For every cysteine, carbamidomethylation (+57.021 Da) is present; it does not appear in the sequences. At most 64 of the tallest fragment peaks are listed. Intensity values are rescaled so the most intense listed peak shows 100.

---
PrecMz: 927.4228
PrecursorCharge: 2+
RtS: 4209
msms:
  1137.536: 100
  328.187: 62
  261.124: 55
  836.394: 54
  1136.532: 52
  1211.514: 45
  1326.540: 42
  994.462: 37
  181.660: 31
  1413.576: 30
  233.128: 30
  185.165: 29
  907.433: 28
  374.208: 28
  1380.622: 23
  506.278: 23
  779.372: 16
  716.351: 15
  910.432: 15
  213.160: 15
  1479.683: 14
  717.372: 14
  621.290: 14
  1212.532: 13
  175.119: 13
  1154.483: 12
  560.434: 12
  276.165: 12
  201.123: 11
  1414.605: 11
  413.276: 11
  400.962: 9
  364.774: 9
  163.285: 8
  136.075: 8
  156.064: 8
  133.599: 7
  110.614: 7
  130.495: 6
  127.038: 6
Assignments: 175.119 y1+, 185.165 a2+, 201.123 internal LS, 213.160 b2+, 276.165 y2+, 328.187 b3+, 506.278 y4+, 779.372 y7+, 836.394 y8+, 907.433 y9+, 994.462 y10+, 1154.483 y11+, 1211.514 y12+, 1326.540 y13+, 1413.576 y14+
Proposed peptide: VLDLSDGCSAGGTDMVTR, high
Matched intensity: 46%; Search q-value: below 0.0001; Source protein: CoA transferase (DSJ38_07685, A0AB73YIY3); Location: 13-30; Order not shown by the fragments: V1-L2, G12-D14, M15-V16

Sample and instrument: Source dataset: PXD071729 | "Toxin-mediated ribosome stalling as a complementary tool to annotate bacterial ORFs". Sample from Mycobacterium tuberculosis H37Rv. Protease for the digest: trypsin. Mass spectrometer used: Orbitrap Eclipse.